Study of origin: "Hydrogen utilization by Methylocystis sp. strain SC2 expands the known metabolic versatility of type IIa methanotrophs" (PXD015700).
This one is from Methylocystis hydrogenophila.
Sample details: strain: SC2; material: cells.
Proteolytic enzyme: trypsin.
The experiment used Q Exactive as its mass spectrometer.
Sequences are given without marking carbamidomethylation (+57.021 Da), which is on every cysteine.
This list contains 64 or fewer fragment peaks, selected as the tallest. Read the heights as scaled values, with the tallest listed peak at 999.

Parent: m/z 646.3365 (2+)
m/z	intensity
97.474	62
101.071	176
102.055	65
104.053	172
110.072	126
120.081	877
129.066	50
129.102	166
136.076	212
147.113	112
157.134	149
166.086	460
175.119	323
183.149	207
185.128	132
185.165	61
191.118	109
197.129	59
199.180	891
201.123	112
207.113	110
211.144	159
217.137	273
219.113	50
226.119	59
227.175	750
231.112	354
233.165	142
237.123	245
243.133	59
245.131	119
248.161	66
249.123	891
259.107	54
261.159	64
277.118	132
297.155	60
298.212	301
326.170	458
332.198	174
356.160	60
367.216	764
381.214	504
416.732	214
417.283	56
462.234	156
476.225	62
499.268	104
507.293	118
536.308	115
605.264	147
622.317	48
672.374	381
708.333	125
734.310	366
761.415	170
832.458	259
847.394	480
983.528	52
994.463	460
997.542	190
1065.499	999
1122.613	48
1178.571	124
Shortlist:
  LLAFLEEWDR [confident]
Modifications: none; Formula: C61H90N14O17; Calculated mass: 1290.6608 Da; Error: -1.8 ppm; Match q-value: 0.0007; Observed mass: 1290.658 Da; Stretches of unproven order: W8-D9
Assigned peaks: {"102.055": "immonium E", "120.081": "immonium F", "175.119": "y1+", "199.180": "a2+", "227.175": "b2+", "298.212": "b3+", "332.198": "internal LAF", "476.225": "y3+", "605.264": "y4+", "734.310": "y5+", "847.394": "y6+", "994.463": "y7+", "1065.499": "y8+"}